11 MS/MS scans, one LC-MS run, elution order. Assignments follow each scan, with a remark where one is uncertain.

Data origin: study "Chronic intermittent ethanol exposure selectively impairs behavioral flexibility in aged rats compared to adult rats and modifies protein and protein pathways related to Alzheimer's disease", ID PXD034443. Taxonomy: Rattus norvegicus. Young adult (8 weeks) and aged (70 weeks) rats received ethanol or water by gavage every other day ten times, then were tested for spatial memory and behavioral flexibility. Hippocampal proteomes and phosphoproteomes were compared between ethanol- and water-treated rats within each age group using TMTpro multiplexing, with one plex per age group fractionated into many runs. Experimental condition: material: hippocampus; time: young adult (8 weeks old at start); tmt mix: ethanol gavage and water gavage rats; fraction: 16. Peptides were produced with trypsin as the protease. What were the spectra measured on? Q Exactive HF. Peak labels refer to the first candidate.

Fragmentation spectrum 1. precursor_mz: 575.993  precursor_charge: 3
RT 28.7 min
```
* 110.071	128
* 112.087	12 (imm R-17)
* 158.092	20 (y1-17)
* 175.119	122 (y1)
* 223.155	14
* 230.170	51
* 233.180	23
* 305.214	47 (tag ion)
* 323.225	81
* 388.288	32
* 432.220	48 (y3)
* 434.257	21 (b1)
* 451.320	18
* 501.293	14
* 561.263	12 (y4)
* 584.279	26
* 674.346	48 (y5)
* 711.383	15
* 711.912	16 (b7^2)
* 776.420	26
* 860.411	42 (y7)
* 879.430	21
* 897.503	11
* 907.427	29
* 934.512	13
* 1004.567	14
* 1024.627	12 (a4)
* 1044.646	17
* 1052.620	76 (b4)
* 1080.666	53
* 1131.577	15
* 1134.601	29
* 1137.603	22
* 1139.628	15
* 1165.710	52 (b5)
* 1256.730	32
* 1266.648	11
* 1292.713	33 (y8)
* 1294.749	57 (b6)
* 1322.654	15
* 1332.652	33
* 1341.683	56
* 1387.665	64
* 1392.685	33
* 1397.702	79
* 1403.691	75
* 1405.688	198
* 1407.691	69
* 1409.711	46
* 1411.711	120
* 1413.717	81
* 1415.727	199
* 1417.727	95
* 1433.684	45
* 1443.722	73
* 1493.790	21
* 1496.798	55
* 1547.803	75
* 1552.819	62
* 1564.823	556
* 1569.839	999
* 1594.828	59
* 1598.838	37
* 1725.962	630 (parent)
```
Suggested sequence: [+304.2071]-EK[+304.2071]GEIEQER - very likely
Elemental formula: C61[13C]14H126N16[15N]4O25
Cleavages seen: 7 of 8

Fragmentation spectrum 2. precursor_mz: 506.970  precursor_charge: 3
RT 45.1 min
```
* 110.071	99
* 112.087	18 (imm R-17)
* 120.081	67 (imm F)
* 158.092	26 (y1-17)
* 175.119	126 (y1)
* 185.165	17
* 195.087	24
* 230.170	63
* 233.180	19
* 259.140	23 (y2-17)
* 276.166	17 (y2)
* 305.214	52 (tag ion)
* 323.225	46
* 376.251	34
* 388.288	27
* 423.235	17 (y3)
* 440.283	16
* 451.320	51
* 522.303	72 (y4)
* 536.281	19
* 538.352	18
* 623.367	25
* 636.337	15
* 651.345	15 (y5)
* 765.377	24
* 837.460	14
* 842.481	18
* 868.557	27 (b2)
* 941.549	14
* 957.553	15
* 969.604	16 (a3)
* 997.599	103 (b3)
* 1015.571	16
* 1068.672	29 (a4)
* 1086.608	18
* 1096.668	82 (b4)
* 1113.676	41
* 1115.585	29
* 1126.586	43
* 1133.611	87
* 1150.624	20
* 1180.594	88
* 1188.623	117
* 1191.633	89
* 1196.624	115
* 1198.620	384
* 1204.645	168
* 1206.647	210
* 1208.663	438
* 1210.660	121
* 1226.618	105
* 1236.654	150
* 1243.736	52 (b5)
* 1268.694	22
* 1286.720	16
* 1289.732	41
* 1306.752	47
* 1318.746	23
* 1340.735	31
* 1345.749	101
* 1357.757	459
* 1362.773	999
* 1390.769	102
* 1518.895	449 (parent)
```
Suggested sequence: [+304.2071]-MK[+304.2071]EVFTR - very likely
Elemental formula: C56[13C]14H117N13[15N]4O17S
Cleavages seen: 5 of 6

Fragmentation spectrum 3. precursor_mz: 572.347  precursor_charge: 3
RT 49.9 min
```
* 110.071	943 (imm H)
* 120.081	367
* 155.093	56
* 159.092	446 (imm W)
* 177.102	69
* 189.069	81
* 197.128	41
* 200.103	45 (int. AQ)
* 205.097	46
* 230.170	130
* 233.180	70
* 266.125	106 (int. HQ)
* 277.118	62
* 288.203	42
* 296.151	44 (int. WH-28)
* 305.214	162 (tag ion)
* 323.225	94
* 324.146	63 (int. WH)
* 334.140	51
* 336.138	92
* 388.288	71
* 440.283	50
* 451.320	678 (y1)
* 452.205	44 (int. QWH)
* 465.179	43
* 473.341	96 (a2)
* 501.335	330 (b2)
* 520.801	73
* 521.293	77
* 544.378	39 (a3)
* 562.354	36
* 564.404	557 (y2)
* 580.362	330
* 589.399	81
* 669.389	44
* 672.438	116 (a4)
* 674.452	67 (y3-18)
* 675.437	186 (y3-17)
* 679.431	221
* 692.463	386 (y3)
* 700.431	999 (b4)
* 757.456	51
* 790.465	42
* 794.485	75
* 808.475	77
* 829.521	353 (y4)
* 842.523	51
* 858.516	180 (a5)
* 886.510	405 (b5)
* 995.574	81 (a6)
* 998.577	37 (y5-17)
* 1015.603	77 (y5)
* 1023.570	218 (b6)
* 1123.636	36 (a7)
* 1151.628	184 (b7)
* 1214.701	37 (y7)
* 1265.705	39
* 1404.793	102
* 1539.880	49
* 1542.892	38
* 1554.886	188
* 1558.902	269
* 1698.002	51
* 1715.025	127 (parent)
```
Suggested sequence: [+304.2071]-PVAQWHQLK[+304.2071] - near certain
Elemental formula: C68[13C]14H129N17[15N]4O18
Cleavages seen: 6 of 8

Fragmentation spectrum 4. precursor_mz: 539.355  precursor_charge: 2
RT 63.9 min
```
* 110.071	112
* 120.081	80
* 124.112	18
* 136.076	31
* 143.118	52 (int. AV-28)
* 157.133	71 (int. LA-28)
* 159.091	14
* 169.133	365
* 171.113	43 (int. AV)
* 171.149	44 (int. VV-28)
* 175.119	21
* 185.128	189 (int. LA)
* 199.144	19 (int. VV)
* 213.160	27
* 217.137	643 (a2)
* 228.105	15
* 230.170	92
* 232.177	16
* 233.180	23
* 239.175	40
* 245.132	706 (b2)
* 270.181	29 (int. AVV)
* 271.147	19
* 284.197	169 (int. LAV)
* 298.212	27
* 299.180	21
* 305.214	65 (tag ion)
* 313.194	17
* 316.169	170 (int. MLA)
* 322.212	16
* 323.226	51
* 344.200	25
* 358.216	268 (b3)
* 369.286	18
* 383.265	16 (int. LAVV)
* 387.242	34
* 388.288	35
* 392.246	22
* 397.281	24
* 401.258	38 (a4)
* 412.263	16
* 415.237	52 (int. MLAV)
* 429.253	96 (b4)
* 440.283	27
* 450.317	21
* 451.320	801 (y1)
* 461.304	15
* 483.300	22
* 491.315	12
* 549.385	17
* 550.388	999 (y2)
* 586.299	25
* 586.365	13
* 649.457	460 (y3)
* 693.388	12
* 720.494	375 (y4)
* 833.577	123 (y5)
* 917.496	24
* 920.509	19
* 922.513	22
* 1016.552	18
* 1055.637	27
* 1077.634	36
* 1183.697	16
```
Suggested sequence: LMLAVVK[+304.2071] - very likely
Elemental formula: C44[13C]7H93N9[15N]2O11S
Cleavages seen: 5 of 6

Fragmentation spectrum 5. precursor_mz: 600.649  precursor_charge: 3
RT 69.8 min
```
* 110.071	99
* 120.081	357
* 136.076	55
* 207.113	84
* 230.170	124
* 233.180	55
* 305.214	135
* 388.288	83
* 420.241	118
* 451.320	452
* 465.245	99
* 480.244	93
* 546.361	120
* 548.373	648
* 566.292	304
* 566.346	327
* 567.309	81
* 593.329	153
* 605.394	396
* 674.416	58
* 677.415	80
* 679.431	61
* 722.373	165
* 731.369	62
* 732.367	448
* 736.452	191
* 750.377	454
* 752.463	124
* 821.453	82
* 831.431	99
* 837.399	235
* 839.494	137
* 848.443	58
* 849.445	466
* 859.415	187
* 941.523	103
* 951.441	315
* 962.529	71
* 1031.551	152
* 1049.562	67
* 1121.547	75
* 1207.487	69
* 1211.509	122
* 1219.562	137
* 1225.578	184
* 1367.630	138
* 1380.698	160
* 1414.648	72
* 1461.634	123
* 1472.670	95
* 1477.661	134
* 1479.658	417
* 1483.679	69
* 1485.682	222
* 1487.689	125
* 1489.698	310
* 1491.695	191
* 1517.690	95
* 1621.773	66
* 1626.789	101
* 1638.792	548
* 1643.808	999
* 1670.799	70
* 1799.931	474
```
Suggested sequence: not identified

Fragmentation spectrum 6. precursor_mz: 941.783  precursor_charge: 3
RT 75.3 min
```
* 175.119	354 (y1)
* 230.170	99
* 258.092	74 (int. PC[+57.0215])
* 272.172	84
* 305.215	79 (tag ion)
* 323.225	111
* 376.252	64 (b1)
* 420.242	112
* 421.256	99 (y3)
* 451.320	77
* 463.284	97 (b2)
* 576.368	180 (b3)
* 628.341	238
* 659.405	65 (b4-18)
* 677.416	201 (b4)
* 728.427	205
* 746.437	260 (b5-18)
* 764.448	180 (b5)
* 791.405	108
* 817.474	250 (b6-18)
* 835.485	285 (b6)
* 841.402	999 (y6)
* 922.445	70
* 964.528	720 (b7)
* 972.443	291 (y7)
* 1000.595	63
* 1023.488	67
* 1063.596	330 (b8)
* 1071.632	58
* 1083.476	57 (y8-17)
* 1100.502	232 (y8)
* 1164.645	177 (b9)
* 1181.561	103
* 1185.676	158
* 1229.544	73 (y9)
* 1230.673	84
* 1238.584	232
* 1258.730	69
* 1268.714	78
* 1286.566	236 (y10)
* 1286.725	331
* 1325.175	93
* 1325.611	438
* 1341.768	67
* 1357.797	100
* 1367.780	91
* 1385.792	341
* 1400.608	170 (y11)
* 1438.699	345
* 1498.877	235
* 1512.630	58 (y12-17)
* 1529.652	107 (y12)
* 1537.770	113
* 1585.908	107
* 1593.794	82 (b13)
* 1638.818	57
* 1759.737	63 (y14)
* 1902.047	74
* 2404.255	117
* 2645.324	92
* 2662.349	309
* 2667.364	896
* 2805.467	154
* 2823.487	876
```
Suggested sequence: [+304.2071]-ASITSAEVTEENGEQMPC[+57.0215]YFVR selected as M+1 - near certain
Elemental formula: C114[13C]7H189N29[15N]2O42S2
Cleavages seen: 18 of 21

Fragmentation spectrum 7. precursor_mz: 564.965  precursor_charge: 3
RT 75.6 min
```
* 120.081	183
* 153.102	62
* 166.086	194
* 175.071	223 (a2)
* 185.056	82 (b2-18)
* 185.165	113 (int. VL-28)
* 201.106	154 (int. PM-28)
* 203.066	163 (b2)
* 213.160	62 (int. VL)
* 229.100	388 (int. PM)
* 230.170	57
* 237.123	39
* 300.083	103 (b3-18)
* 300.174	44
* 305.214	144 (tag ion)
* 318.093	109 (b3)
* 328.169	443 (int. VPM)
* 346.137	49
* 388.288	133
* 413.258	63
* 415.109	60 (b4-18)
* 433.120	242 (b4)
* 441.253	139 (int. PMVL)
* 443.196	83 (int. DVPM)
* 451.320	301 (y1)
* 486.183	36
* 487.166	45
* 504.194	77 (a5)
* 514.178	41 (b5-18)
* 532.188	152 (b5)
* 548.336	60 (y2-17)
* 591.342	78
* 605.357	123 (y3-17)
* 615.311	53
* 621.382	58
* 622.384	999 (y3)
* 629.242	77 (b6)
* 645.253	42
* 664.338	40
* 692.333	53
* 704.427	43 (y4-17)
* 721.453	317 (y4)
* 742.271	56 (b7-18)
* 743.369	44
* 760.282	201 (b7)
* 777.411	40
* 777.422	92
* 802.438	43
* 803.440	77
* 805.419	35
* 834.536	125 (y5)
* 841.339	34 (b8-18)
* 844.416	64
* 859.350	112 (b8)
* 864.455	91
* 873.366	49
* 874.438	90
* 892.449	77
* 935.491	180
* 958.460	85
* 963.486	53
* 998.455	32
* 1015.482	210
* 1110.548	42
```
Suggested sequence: DSDDVPMVLVGNK[+304.2071] - near certain
Elemental formula: C66[13C]7H122N16[15N]2O25S
Cleavages seen: 10 of 12

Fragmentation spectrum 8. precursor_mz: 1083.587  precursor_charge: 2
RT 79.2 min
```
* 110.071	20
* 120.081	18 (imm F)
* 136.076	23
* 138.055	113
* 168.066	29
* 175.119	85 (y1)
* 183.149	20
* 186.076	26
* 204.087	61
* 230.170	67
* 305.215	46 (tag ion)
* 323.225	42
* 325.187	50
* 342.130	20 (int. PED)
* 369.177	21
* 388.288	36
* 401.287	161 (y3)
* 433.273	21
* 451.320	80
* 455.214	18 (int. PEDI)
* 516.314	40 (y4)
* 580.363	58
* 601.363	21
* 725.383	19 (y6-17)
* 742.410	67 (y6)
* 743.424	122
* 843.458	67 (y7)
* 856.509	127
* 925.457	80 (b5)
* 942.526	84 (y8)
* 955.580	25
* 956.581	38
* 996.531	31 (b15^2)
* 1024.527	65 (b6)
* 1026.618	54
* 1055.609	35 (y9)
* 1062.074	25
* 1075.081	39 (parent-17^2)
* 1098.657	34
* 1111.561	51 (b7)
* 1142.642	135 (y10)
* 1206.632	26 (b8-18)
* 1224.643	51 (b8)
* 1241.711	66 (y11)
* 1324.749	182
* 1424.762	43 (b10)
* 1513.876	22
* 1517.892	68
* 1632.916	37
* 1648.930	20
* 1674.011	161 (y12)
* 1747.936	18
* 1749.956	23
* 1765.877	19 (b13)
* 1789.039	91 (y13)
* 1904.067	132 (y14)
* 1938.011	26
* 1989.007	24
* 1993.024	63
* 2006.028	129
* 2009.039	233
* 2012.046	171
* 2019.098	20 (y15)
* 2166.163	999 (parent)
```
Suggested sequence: FDDDK[+304.2071]VSIVTPEDILR - near certain
Elemental formula: C90[13C]7H157N21[15N]2O32
Cleavages seen: 13 of 15

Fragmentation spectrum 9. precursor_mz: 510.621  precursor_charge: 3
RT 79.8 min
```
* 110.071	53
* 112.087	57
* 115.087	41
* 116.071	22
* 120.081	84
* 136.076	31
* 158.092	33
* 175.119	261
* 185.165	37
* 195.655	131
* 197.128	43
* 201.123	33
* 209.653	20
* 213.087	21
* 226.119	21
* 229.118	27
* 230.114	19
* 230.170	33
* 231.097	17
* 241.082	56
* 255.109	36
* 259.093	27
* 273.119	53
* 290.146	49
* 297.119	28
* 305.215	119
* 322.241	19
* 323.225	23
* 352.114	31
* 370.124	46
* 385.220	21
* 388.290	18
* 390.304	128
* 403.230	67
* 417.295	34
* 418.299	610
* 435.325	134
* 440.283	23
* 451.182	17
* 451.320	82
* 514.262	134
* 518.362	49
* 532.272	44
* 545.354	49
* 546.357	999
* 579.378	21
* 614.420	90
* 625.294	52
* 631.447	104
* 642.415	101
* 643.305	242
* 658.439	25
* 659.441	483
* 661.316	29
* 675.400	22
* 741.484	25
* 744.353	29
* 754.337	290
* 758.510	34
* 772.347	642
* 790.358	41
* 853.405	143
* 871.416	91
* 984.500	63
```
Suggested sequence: no reliable match

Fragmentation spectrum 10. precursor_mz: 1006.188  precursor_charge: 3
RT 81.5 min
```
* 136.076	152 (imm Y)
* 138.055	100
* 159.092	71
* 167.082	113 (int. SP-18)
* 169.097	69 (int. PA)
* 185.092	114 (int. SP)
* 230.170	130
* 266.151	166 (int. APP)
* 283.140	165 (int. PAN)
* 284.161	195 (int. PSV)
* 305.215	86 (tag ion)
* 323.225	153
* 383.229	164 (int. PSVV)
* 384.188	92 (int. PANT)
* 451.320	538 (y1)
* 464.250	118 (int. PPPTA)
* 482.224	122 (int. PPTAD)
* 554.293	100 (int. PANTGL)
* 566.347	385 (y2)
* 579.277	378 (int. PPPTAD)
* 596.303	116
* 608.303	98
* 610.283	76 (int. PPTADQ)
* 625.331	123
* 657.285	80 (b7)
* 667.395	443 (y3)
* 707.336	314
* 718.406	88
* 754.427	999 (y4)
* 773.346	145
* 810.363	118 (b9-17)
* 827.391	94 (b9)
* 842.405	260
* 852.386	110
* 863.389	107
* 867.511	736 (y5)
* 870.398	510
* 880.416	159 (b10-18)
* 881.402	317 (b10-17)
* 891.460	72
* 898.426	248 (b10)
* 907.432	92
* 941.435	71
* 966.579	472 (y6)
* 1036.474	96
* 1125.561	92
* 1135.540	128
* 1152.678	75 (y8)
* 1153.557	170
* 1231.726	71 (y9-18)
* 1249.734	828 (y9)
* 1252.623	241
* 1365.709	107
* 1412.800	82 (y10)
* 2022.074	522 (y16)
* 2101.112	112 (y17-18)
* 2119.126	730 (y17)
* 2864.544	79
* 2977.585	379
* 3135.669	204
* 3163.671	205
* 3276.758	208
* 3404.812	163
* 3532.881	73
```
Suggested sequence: DASPANTGLAPPPTADQYPSVVLSTDK[+304.2071] - near certain
Elemental formula: C126[13C]7H211N31[15N]2O46
Cleavages seen: 13 of 26

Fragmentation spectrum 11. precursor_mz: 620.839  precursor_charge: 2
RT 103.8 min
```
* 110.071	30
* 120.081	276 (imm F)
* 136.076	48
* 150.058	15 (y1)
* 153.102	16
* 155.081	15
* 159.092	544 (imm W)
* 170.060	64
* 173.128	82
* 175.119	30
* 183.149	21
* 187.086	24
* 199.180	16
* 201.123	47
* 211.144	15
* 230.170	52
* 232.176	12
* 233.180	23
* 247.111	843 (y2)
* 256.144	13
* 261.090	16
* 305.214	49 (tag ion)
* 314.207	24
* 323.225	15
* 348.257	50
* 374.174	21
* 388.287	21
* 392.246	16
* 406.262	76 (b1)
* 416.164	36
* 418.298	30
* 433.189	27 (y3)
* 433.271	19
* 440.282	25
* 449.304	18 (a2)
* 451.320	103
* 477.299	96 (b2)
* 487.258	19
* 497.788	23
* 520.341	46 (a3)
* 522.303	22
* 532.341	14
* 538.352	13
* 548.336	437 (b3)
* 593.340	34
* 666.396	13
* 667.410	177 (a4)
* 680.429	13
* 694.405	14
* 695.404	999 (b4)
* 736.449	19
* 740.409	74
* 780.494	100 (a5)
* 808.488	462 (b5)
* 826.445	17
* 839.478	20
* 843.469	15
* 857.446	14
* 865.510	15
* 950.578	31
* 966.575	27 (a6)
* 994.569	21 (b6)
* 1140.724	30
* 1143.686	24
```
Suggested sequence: [+304.2071]-TAAFIWPM - near certain
Elemental formula: C54[13C]7H90N10[15N]2O13S
Cleavages seen: 7 of 7